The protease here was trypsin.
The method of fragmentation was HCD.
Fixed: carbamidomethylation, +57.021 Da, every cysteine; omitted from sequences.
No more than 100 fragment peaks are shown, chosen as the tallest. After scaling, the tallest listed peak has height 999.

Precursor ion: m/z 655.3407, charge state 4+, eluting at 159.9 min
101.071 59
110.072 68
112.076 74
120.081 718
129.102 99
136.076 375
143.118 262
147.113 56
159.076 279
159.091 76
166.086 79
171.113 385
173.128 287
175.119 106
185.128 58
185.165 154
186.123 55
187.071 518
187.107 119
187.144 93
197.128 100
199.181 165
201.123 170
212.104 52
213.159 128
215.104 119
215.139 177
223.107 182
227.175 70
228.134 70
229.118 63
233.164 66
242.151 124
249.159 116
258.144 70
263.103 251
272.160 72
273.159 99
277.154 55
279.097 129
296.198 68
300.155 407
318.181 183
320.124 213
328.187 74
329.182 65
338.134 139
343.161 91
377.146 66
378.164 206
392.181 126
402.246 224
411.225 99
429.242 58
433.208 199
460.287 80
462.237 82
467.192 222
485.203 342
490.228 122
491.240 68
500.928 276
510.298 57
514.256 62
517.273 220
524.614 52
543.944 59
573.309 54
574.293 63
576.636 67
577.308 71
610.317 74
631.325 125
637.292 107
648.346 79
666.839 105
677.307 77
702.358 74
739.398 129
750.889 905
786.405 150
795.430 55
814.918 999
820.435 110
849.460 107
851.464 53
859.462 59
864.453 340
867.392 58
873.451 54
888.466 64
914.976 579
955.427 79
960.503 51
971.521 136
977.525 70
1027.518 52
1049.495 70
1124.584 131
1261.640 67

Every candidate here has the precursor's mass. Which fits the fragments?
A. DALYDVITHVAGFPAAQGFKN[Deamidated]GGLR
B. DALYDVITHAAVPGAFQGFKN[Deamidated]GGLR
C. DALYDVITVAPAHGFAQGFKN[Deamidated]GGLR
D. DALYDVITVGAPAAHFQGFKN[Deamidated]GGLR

Answer: D

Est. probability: 99%
Assigned peaks: 175.119 (y1 +R), 402.246 (y4 +GGL), 517.273 (y5 +N[Deamidated]), 849.460 (y8 +GFK), 977.525 (y9 +Q), 1124.584 (y10 +F), 1261.640 (y11 +H), 631.325 (y11^2), 666.839 (y12^2 +A), 702.358 (y13^2 +A), 750.889 (y14^2 +P), 500.928 (y14^3), 786.405 (y15^2 +A), 524.614 (y15^3), 814.918 (y16^2 +G), 864.453 (y17^2 +V), 576.636 (y17^3), 914.976 (y18^2 +T), 610.317 (y18^3), 971.521 (y19^2 +I), 187.071 (b2 +DA), 300.155 (b3 +L), 677.307 (b6 +YDV), 159.076 (a2), 272.160 (a3), 873.451 (p^3), 143.118 (internal GL-CO), 171.113 (internal GL), 173.128 (internal TV-CO), 185.128 (internal AL), 185.165 (internal VI-CO), 187.107 (internal DV-CO), 187.144 (internal IT-CO), 197.128 (internal IT-H2O), 201.123 (internal TV), 213.159 (internal VI), 215.104 (internal DV), 215.139 (internal IT), 228.134 (internal VGA), 249.159 (internal LY-CO), 258.144 (internal TVG), 277.154 (internal LY), 279.097 (internal YD), 328.187 (internal DVI), 329.182 (internal TVGA), 343.161 (internal N[Deamidated]GGL), 378.164 (internal YDV), 392.181 (internal LYD), 101.071 (imm Q), 110.072 (imm H), 120.081 (imm F), 136.076 (imm Y)